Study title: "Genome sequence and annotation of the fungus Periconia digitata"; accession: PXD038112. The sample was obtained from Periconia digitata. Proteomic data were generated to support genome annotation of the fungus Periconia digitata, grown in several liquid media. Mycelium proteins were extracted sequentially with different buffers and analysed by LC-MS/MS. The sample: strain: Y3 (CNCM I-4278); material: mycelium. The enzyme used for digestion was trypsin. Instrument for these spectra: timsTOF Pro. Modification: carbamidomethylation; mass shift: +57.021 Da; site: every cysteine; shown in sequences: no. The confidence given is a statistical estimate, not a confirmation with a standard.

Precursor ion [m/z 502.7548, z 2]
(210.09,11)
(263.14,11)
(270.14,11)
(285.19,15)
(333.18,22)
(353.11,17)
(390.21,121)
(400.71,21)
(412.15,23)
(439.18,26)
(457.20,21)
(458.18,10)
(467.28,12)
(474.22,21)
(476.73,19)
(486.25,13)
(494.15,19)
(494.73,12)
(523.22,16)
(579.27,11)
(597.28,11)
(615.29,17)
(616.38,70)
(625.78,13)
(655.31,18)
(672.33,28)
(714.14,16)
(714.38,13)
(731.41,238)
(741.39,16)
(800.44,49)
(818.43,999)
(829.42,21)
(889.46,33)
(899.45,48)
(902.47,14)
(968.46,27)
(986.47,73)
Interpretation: DASDLLGWK (almost certain, 99%)
Mods: none; Formula: C45H69N11O15; Theoretical neutral mass: 1003.4975 Da; Intensity explained: 75%; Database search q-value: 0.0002; From protein: N-acetyltransferase domain-containing protein (PDIGIT_LOCUS3487, A0A9W4U6Q7); Precursor neutral mass: 1003.495 Da
Assigned peaks:
* 333.18 = y2
* 390.21 = y3
* 400.71 = y7-H2O++
* 597.28 = b6-H2O
* 615.29 = b6
* 616.38 = y5
* 714.38 = y6-NH3
* 731.41 = y6
* 800.44 = y7-H2O
* 818.43 = y7
* 889.46 = y8